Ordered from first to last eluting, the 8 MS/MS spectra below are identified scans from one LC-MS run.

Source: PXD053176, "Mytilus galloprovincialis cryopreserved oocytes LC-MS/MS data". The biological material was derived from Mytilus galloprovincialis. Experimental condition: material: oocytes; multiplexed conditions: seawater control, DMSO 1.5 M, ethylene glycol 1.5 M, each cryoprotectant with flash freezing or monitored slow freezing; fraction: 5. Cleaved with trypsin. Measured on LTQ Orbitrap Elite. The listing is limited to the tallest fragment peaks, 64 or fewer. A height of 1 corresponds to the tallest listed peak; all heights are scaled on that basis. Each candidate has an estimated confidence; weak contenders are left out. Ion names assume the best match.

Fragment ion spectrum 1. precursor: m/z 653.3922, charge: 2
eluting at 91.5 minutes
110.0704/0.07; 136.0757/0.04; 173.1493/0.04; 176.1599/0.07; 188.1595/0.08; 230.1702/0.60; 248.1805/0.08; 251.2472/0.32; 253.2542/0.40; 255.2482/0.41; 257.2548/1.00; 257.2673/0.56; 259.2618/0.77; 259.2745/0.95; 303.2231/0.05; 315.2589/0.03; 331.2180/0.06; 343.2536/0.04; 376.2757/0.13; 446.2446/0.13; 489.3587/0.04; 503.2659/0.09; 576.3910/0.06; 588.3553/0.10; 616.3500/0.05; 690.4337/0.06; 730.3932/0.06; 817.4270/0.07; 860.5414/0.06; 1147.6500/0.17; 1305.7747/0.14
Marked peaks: 230.1702 tag ion, 1305.7747 prec, 376.2757 y1, 446.2446 b2, 588.3553 a4, 503.2659 b3, 817.4270 b6, 860.5414 y6, 730.3932 b5, 576.3910 y3, 690.4337 y4, 331.2180 b1, 616.3500 b4, 303.2231 a1, 489.3587 y2
Best candidate: [TMT6plex]-TDGINSLK[TMT6plex]
Assignment confidence: 90%
Modified residues: a TMT 6/10/11-plex tag on the N-terminus and a TMT 6/10/11-plex tag on K8

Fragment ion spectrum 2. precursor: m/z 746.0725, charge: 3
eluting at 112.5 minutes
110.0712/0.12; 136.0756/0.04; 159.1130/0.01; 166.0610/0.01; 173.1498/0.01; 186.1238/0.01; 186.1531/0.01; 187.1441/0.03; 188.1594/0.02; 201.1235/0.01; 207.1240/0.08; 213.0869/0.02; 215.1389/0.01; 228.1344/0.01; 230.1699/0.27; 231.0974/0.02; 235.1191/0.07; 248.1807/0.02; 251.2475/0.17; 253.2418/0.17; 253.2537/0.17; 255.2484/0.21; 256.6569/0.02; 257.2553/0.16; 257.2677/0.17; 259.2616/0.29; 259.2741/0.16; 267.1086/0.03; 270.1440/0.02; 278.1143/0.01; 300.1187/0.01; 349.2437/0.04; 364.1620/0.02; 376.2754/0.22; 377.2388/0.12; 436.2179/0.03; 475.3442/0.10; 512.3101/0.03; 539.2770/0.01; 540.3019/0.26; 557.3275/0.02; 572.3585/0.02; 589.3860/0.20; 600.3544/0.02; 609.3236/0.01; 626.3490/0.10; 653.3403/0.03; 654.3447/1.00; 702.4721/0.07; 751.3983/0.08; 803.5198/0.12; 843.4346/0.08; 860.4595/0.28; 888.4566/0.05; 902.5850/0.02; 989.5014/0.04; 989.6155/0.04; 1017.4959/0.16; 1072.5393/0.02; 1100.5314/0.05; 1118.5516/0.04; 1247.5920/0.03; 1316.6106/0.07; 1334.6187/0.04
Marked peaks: 654.3447 b3, 860.4595 a5, 230.1699 tag ion, 540.3019 b2, 376.2754 y1, 589.3860 y3, 1017.4959 b6, 377.2388 b1, 110.0712 H immonium, 803.5198 y5, 475.3442 y2, 626.3490 a3, 751.3983 b4, 207.1240 int. PH-CO, 235.1191 int. PH, 702.4721 y4, 1316.6106 b9-H2O, 1100.5314 b7-H2O, 888.4566 b5, 1118.5516 b7, 136.0756 Y immonium, 1334.6187 b9, 989.5014 a6, 349.2437 a1, 989.6155 y7, 1247.5920 b8, 267.1086 int. HE, 512.3101 a2, 187.1441 int. TL-CO, 436.2179 b5-NH3++, 364.1620 int. PHE, 231.0974 int. ET, 902.5850 y6, 213.0869 int. ET-H2O, 572.3585 y3-NH3, 201.1235 int. VT, 278.1143 int. YN, 215.1389 int. TL, 228.1344 int. LN
Best candidate: [TMT6plex]-FYNPHETESVTLNVK[TMT6plex]
Assignment confidence: 99%
Modified residues: a TMT 6/10/11-plex tag on the N-terminus and a TMT 6/10/11-plex tag on K15

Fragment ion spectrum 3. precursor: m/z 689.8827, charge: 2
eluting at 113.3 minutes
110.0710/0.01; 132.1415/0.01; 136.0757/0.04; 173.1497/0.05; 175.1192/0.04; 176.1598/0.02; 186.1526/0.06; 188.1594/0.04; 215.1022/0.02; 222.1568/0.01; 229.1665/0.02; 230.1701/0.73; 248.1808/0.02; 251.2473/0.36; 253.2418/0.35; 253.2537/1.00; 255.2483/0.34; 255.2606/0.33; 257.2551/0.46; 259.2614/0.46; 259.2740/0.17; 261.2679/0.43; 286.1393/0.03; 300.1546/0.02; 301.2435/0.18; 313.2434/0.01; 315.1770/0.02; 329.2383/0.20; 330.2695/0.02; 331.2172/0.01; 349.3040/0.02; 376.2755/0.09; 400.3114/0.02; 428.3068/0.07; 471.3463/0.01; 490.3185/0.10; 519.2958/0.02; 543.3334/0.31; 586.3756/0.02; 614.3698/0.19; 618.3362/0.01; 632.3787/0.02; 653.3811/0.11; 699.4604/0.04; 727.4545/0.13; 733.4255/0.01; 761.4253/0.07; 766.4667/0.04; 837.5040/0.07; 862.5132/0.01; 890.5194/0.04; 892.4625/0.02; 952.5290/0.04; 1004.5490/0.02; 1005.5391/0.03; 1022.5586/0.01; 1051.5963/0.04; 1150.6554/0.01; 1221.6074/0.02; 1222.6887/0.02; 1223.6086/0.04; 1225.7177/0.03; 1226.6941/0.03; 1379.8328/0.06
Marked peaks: 230.1701 tag ion, 614.3698 b4-H2O, 761.4253 b5, 175.1192 y1, 1005.5391 b7, 892.4625 b6, 632.3787 b4, 519.2958 b3, 331.2172 b1, 733.4255 a5, 618.3362 y6
Best candidate: [TMT6plex]-TSTLEMIAGAR
Assignment confidence: 90%
Modified residues: a TMT 6/10/11-plex tag on the N-terminus
Likely also present: [TMT6plex]-VVDALYNK[TMT6plex] (2+), giving 376.2755 y1, 428.3068 b2, 490.3185 y2, 543.3334 b3, 653.3811 y3, 727.4545 b5, 766.4667 y4, 837.5040 y5, 890.5194 b6, 952.5290 y6, 1051.5963 y7

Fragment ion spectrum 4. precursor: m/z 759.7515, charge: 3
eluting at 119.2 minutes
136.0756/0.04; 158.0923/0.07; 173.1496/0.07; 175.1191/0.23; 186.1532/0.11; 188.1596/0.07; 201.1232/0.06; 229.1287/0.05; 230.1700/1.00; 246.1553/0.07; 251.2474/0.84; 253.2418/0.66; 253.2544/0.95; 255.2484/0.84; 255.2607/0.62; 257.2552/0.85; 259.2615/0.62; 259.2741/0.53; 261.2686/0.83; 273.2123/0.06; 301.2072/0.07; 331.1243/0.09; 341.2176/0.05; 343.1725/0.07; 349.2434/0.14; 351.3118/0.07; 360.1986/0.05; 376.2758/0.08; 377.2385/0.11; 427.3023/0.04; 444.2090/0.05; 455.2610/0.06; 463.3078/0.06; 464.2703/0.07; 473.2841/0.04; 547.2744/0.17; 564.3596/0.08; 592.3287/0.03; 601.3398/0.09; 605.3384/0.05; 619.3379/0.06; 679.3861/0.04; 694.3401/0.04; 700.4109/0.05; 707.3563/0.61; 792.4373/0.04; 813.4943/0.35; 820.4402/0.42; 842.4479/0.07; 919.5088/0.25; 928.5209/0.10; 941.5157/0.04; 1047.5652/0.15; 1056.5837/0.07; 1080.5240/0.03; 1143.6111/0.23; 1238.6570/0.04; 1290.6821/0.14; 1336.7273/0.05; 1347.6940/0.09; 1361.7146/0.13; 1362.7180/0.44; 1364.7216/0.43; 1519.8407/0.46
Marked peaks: 230.1700 tag ion, 547.2744 b3, 564.3596 y3, 376.2758 y1, 842.4479 y5, 301.2072 b1, 619.3379 b7++, 463.3078 y2, 273.2123 a1, 1336.7273 b8, 679.3861 y4, 941.5157 y6, 136.0756 Y immonium, 694.3401 b4
Best candidate: [TMT6plex]-AMDFK[TMT6plex]GEVVYDTSK[TMT6plex]
Assignment confidence: 90%
Modified residues: a TMT 6/10/11-plex tag on the N-terminus, a TMT 6/10/11-plex tag on K5 and a TMT 6/10/11-plex tag on K14
Likely also present: [TMT6plex]-FSQDLVQINAR (2+), giving 175.1191 y1, 246.1553 y2, 360.1986 y3, 464.2703 b2, 473.2841 y4, 592.3287 b3, 601.3398 y5, 700.4109 y6, 707.3563 b4, 813.4943 y7, 820.4402 b5, 919.5088 b6, 928.5209 y8, 1047.5652 b7, 1056.5837 y9, 1143.6111 y10

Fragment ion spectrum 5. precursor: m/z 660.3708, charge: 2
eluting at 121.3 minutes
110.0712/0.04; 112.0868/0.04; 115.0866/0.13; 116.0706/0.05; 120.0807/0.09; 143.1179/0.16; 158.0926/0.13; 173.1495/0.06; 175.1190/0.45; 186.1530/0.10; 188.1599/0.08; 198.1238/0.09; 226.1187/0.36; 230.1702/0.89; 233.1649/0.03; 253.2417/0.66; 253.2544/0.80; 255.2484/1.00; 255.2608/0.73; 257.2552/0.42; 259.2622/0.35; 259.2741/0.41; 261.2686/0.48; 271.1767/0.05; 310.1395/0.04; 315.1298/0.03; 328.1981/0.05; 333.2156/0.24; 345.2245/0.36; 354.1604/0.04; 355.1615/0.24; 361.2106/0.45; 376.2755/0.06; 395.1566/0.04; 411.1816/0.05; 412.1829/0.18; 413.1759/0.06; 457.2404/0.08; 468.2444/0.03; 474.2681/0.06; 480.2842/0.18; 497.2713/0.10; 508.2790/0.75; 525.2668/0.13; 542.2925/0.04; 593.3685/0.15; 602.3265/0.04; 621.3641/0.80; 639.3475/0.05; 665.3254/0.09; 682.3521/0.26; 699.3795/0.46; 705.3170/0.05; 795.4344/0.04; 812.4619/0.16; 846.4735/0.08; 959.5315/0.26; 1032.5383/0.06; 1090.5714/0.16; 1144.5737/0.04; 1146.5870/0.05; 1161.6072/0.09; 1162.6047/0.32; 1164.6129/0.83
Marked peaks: 230.1702 tag ion, 621.3641 b3, 508.2790 b2, 699.3795 y6, 361.2106 b1, 175.1190 y1, 345.2245 y3, 959.5315 y8, 682.3521 y6-NH3, 333.2156 a1, 355.1615 int. PQE, 412.1829 int. PQEG, 480.2842 a2, 812.4619 y7, 593.3685 a3, 158.0926 y1-NH3, 525.2668 int. PQEGI, 120.0807 F immonium, 457.2404 y4-NH3, 846.4735 b5, 474.2681 y4, 1032.5383 b7, 271.1767 y2-NH3, 328.1981 y3-NH3, 795.4344 y7-NH3, 602.3265 y5, 112.0868 R-NH3 immonium, 315.1298 int. QEG, 468.2444 int. LPQE
Best candidate: [TMT6plex]-MFLPQEGIR
Assignment confidence: 99%
Modified residues: a TMT 6/10/11-plex tag on the N-terminus

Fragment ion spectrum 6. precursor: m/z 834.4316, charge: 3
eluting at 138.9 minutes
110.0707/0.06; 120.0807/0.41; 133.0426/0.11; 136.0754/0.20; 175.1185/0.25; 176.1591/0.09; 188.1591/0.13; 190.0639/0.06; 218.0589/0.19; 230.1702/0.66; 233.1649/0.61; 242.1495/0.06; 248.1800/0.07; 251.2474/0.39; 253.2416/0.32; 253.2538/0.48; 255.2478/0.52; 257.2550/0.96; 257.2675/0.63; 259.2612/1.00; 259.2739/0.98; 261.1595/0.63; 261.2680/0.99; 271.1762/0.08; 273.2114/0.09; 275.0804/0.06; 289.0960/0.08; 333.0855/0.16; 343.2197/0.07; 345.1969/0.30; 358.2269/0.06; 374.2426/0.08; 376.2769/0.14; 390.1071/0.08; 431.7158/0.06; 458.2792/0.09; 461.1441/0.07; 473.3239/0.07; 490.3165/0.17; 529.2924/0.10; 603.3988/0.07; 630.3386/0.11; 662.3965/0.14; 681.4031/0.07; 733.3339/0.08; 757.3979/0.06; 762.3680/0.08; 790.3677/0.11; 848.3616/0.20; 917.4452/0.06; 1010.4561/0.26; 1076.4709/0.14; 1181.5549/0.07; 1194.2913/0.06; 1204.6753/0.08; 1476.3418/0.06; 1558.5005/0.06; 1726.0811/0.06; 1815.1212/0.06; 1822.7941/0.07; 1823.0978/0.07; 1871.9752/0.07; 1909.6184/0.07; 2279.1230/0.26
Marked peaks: 230.1702 tag ion, 120.0807 F immonium, 1010.4561 b7, 136.0754 Y immonium, 490.3165 y2, 376.2769 y1, 133.0426 C(cam) immonium, 790.3677 b5, 630.3386 b4, 529.2924 b3, 273.2114 a1, 603.3988 y3
Best candidate: [TMT6plex]-ANNTC[Carbamidomethyl]YGLGAAVFTNDINK[TMT6plex]
Assignment confidence: 90%
Modified residues: a TMT 6/10/11-plex tag on the N-terminus, carbamidomethylation on C5 and a TMT 6/10/11-plex tag on K19

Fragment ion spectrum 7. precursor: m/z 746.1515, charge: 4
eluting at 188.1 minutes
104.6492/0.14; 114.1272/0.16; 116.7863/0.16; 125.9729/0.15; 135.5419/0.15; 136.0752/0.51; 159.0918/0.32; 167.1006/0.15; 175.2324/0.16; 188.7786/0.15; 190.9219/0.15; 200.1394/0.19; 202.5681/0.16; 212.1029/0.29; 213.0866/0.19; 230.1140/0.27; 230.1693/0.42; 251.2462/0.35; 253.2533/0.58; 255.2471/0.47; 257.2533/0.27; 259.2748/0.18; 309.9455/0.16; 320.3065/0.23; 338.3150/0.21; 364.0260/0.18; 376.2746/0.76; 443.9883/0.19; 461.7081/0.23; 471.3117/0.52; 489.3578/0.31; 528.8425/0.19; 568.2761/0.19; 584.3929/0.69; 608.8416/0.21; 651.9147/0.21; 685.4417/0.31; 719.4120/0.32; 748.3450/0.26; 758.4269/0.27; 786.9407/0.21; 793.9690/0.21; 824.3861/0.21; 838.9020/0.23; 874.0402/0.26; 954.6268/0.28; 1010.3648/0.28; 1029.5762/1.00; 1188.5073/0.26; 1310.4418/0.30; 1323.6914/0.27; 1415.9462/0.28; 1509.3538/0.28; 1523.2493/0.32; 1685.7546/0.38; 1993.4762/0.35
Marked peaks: 1029.5762 b8, 376.2746 y1, 584.3929 b4, 471.3117 b3, 136.0752 Y immonium, 230.1693 tag ion, 719.4120 y4, 685.4417 b5, 489.3578 y2
Best candidate: [TMT6plex]-AGILTQTDYLNLVQC[Carbamidomethyl]ETLDDLK[TMT6plex]
Assignment confidence: 90%
Modified residues: a TMT 6/10/11-plex tag on the N-terminus, carbamidomethylation on C15 and a TMT 6/10/11-plex tag on K22

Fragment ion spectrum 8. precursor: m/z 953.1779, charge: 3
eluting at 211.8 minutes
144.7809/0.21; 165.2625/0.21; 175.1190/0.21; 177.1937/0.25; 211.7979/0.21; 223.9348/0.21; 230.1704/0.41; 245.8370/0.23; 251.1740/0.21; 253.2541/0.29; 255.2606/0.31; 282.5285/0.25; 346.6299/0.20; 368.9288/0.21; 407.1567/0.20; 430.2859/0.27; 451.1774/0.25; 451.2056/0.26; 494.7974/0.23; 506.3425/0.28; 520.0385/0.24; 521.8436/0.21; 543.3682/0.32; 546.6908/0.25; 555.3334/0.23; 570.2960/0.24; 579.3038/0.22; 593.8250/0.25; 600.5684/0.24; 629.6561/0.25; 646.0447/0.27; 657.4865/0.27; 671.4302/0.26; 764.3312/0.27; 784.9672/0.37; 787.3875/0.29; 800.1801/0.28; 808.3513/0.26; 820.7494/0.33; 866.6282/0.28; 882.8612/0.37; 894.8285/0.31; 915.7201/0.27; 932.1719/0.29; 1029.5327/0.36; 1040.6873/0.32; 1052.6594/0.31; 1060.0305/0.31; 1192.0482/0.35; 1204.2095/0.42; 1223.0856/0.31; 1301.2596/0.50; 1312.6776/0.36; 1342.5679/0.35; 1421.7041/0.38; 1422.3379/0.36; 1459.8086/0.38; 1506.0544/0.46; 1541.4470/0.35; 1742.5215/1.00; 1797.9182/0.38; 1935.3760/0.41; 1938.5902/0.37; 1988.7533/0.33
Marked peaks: 230.1704 tag ion, 1029.5327 b7, 543.3682 b3, 430.2859 b2, 671.4302 b4, 570.2960 y6, 175.1190 y1
Best candidate: [TMT6plex]-SLLQENDLQYIATLIVEDGGSPPR
Assignment confidence: 90%
Modified residues: a TMT 6/10/11-plex tag on the N-terminus